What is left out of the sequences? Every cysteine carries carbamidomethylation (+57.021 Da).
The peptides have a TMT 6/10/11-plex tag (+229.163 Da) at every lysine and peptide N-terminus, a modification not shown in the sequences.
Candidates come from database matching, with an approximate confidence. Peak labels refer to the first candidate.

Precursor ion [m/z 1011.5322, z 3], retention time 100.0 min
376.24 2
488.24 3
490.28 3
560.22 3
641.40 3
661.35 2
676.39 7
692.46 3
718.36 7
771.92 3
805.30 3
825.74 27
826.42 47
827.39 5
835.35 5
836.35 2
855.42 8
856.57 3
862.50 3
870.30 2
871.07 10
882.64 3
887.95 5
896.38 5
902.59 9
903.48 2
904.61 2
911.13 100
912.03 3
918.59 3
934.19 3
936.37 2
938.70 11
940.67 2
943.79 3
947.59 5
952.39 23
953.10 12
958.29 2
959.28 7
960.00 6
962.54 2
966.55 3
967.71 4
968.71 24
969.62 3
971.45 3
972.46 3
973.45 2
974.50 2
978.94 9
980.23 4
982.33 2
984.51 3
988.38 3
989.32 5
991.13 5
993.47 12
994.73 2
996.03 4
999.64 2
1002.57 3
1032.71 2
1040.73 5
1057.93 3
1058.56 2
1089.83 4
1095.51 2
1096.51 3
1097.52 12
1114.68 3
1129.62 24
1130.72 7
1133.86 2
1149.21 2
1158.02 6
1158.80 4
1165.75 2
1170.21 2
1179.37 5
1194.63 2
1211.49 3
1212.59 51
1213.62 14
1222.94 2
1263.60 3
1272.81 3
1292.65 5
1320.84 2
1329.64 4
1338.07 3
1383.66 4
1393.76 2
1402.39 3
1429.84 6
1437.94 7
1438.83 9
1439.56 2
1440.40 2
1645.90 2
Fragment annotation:
376.24: y1 +K
490.28: y2 +N
676.39: y4 +SV
918.59: y6 +LE
1032.71: y7 +N
1129.62: y8 +P
1292.65: y9 +Y
825.74: y10++ +K
882.64: y11++ +N
911.13: y12++ +G
968.71: y13++ +N[Deamidated]
488.24: b2 +EE
718.36: b4 +TE
855.42: b5 +H
1097.52: b7 +LE
1212.59: b8 +N[Deamidated]
1383.66: b10 +GN
692.46: b10++
871.07: b11++ +K
952.39: b12++ +Y
1114.68: b15++ +PNL
856.57: b5 M+1
1130.72: y8 M+1
1213.62: b8 M+1
Peptide candidates:
1) EETEHLEN[Deamidated]GNKYPNLESVNK: strong, 90%
2) EETEHLENGN[Deamidated]KYPNLESVNK: very weak, 5%
Too few site-determining ions to place the modification firmly.
PTMs: deamidation on N8; Precursor mass error: +1.3 ppm; Cleavages seen: 15 of 19; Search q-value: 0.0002; Source protein: Erbin (ERBIN, Q96RT1); Position in protein: 802-821; Taxon: Homo sapiens; Order not shown by the fragments: E1-E2, T3-E4, L6-E7, S17-V18

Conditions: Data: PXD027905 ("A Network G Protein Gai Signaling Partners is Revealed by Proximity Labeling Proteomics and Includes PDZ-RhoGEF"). Sample species: Homo sapiens. The study used BioID2 proximity labeling in intact cells to find proteins that selectively interact with the GTP-bound (active) form of Gαi1. Biotinylated proteins from cells expressing BioID2-tagged Gαi1 constructs, including a constitutively active mutant, were compared by TMT 10-plex quantitative proteomics. All conditions are multiplexed in one pooled, fractionated sample. Proteolysis was carried out with trypsin. The spectra come from Orbitrap Fusion, and fragmentation was by CID. The fragment scans are low resolution (about ±0.5 m/z).